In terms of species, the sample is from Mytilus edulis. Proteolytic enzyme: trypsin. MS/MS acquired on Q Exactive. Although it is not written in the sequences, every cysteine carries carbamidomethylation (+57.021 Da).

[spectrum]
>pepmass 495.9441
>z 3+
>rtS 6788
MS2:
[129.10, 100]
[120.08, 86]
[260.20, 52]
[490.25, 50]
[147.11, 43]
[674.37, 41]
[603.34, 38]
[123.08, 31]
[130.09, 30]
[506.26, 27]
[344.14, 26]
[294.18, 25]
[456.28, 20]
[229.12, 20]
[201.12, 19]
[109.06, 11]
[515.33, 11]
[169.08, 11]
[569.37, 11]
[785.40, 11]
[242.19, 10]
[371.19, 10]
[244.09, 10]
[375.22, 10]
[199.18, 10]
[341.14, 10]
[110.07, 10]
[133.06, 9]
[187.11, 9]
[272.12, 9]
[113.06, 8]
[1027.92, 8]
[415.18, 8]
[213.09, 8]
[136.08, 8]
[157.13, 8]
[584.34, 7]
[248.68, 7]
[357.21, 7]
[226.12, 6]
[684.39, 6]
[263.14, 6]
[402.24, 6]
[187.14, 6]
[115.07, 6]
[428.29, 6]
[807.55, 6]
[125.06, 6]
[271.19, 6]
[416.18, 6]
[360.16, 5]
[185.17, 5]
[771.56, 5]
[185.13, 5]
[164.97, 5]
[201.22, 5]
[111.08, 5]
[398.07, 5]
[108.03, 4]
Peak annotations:
y1 +K	147.11
y2 +L	260.20
y3 +D	375.22
y4 +D	490.25
y5 +I	603.34
y6 +A	674.37
b2 +IK	242.19
b3 +D	357.21
b4 +V	456.28
b5 +I	569.37
b6 +D	684.39
y1-H2O	129.10
y1-NH3	130.09
y7-NH3	785.40
a4	428.29
internal-IDD	344.14
internal-AIDD	415.18
Sequences that fit:
  IKDVIDQAIDDLK 0.99
Mods: none; Molecular formula: C65H112N16O23; Monoisotopic mass: 1484.8086 Da; Precursor error: +1.2 ppm; Intensity explained: 50%; Cleavages seen: 11 of 12; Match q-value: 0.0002; From protein: Adk (MEDL_53731, A0A8S3U7C8); Protein's organism: Mytilus edulis; Stretches of unproven order: I1-K2